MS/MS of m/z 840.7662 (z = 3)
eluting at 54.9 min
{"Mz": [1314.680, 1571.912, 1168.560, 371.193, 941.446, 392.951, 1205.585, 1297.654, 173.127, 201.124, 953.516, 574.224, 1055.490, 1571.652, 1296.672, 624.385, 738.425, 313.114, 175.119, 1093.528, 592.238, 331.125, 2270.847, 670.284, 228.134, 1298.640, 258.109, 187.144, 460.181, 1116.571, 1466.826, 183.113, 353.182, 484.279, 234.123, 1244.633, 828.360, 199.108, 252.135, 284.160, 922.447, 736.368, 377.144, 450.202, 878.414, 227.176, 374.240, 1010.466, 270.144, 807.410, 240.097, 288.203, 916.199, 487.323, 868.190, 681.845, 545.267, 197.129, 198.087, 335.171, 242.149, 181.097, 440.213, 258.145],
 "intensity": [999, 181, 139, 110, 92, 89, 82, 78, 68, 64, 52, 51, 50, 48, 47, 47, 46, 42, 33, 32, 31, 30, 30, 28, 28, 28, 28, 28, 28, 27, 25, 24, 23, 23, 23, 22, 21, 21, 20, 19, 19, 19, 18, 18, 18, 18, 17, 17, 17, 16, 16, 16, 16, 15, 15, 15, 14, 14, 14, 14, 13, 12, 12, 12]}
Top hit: LSSTINFDNTIPTYSQNHLNIK
Confidence: 90%
Close rivals: nothing close
Modifications: none
Elemental formula: C111H174N30O37
Calculated monoisotopic mass: 2519.2656 Da
Mass error: +4.4 ppm
Bond coverage: 10 of 21
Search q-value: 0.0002
Species: Schistosoma mansoni
Annotated peaks: a2 173.127 | int. PT-H2O 181.097 | b2-H2O 183.113 | int. PT 199.108 | b2 201.124 | int. IN 228.134 | b3-H2O 270.144 | int. DNT-H2O 313.114 | int. DNT 331.125 | b4-H2O 371.193 | y3 374.240 | int. NFD 377.144 | b5-H2O 484.279 | y4 487.323 | y5 624.385 | y6 738.425 | b8 878.414 | y8 953.516 | b10 1093.528 | y9 1116.571 | y11-H2O 1296.672 | y11-NH3 1297.654 | y11 1314.680

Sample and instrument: The sample derives from Schistosoma mansoni. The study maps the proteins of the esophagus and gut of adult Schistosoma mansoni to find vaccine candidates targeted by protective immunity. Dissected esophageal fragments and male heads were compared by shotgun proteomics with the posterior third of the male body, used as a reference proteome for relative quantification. The enzyme used for digestion was trypsin.